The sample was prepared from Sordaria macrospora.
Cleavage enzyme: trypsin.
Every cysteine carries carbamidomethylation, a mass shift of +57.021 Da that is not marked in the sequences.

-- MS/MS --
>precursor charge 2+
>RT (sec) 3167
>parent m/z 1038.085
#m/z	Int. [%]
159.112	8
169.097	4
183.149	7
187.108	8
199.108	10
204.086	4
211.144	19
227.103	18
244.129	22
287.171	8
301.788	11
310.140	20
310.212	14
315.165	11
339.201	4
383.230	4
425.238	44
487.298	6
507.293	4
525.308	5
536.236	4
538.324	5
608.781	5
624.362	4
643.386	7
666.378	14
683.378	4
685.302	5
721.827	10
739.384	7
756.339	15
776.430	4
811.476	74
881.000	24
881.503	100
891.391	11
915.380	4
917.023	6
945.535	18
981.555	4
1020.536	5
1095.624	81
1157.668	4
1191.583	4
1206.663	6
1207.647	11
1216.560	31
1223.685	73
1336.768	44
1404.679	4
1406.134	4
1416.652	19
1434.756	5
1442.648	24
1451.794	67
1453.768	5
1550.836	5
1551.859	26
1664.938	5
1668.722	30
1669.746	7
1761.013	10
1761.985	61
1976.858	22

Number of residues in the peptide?
A total of 22 residues.

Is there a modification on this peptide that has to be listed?
No, none to report.

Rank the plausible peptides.
SVGAPLVDIQGGVAPAGVSRPK
Probability: 99%

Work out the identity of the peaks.
m/z 159.112: a2+
m/z 169.097: b2-H2O+
m/z 183.149: int. PL-CO
m/z 187.108: b2+
m/z 211.144: int. PL
m/z 244.129: b3+
m/z 287.171: a4+
m/z 310.212: int. PLV
m/z 315.165: b4+
m/z 339.201: int. GAPL
m/z 425.238: int. PLVD
m/z 487.298: y4+
m/z 507.293: b6-H2O+
m/z 525.308: b6+
m/z 538.324: int. PLVDI
m/z 643.386: y6+
m/z 666.378: int. PLVDIQ
m/z 811.476: y8+
m/z 881.000: y18++
m/z 1020.536: b11-NH3+
m/z 1095.624: y12+
m/z 1206.663: y13-NH3+
m/z 1223.685: y13+
m/z 1336.768: y14+
m/z 1434.756: y15-NH3+
m/z 1451.794: y15+
m/z 1761.013: y18+

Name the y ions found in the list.
y4, y6, y8, y12, y13, y14, y15 and y18.

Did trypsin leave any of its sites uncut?
No missed sites.

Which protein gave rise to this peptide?
Alpha-1,4 glucan phosphorylase (SMACR_09126, A0A8S8ZGG3), residues 17 to 38.

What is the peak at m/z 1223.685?
The peak at m/z 1223.685 is assigned to y13+, which represents the last 13 residues (QGGVAPAGVSRPK), charge 1+.